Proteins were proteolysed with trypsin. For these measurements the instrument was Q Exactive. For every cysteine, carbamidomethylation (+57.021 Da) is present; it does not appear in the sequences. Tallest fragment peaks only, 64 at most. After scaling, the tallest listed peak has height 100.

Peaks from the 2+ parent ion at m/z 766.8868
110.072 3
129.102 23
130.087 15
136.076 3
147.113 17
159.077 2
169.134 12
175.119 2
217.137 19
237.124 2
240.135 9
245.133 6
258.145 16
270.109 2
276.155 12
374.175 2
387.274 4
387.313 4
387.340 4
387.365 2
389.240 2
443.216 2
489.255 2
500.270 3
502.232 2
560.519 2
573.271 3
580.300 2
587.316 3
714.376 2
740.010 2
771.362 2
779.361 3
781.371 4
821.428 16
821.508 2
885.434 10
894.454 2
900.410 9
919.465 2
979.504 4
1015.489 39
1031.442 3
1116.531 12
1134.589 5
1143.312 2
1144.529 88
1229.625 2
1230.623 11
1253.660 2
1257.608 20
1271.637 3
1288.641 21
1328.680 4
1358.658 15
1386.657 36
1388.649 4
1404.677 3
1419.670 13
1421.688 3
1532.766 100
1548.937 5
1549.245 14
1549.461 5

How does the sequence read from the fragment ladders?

The precursor ion (m/z 766.8868, charge 2+) has a neutral mass of 1531.759 Da.

From a start of water plus a proton (19.018), the y ions read from the C-terminal end:
y1 147.113: +128.095 = K
y2 276.155: +129.042 = E
y3 389.240: +113.085 = L/I
y? 1288.641: +899.401 = an unread stretch
y? 1419.670: +131.029 = M
Mass difference, last y ion to MH+: 113.10 = L/I

b series, read from the N-terminus, starting from a proton (1.007):
b2 245.133: +244.126 = possibly F + P, or L/I + M (order not shown)
b3 374.175: +129.042 = E
b4 502.232: +128.057 = Q
b? 1015.489: +513.257 = an unread stretch
b? 1144.529: +129.040 = E
b? 1257.608: +113.079 = L/I
b? 1386.657: +129.049 = E
From the last b ion to the whole peptide (MH+ - H2O): 128.10 = K

That gives LMEQ<513.257>ELEK; these steps do not settle the rest. Leu and Ile weigh the same, so both are written L.

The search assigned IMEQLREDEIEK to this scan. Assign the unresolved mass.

The gap of 513.257 is LRED, calculated 513.255.
Its calculated mass is 1531.755 Da, and the precursor gives 1531.759.

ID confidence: 0.99
Assignments: 147.113 y1; 276.155 y2; 389.240 y3; 580.300 y9 2+; 1288.641 y10; 1419.670 y11; 245.133 b2; 374.175 b3; 502.232 b4; 1015.489 b8; 1144.529 b9; 1257.608 b10; 1386.657 b11; 129.102 y1-H2O; 130.087 y1-NH3; 258.145 y2-H2O; 500.270 y4-H2O; 217.137 a2; 1116.531 a9; 1229.625 a10; 1358.658 a11; 1532.766 precursor